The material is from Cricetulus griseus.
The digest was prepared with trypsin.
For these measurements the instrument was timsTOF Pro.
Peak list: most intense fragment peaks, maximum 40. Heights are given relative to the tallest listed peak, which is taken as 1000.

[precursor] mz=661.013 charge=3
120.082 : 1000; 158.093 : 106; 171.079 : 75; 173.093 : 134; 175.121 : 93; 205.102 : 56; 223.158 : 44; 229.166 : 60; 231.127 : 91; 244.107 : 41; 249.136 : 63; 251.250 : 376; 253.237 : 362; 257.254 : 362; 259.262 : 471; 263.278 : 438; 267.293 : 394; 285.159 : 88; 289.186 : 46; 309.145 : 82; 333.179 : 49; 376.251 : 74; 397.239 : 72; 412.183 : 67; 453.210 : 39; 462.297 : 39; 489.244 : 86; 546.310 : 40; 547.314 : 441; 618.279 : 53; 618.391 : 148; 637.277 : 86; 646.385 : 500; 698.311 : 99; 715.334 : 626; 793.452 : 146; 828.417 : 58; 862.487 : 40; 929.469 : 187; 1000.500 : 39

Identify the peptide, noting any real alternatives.
(+304.21)-ANGVFSTATLPENAER
Confidence: confident, 99%

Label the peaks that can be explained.
120.082 -> F immonium, 158.093 -> y1-NH3, 173.093 -> internal TA, 175.121 -> y1, 376.251 -> b1, 412.183 -> internal PENA, 462.297 -> a2, 489.244 -> y4, 547.314 -> b3, 618.279 -> y5, 618.391 -> a4, 646.385 -> b4, 698.311 -> y6-NH3, 715.334 -> y6, 793.452 -> b5, 828.417 -> y7, 862.487 -> b6-H2O, 929.469 -> y8, 1000.500 -> y9

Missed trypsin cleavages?
No site was missed.